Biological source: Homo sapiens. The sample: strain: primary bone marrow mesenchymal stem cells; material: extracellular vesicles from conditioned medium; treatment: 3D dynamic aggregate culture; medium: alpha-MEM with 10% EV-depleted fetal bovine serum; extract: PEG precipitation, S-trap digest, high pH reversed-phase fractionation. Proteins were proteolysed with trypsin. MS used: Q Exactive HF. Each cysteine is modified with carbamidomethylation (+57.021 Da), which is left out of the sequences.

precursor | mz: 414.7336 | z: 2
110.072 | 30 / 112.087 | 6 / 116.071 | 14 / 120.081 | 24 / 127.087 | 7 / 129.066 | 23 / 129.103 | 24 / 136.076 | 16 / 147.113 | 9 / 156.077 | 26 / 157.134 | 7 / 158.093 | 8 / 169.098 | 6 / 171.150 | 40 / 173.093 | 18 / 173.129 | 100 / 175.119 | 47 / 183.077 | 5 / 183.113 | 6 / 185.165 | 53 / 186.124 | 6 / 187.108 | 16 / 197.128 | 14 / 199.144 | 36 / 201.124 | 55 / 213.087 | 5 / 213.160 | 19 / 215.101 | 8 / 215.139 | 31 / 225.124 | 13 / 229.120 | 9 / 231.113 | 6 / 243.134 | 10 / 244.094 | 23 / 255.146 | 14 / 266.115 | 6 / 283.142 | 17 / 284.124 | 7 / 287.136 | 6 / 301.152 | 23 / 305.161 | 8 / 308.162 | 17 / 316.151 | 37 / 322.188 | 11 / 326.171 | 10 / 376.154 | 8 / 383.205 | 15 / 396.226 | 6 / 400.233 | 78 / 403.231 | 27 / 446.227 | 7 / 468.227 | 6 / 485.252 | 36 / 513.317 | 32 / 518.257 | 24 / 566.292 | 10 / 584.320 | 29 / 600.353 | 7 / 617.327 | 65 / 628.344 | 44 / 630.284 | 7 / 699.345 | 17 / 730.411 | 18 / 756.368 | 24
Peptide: SLDIPAGR - 0.95
PTMs: none; Share of listed intensity explained: 33%; Protein match: Prolow-density lipoprotein receptor-related protein 1 (LRP1, Q07954); Organism: Homo sapiens; Neutral mass: 827.453 Da; Peptide ends: one end was not made by the enzyme
Identified fragments:
a2: 173.129
y4: 400.233
b2: 201.124
y1: 175.119
y6: 628.344
b3: 316.151
y5: 513.317
y4-NH3: 383.205
int. DIP: 326.171
y1-NH3: 158.093
b2-H2O: 183.113
imm. R-NH3: 112.087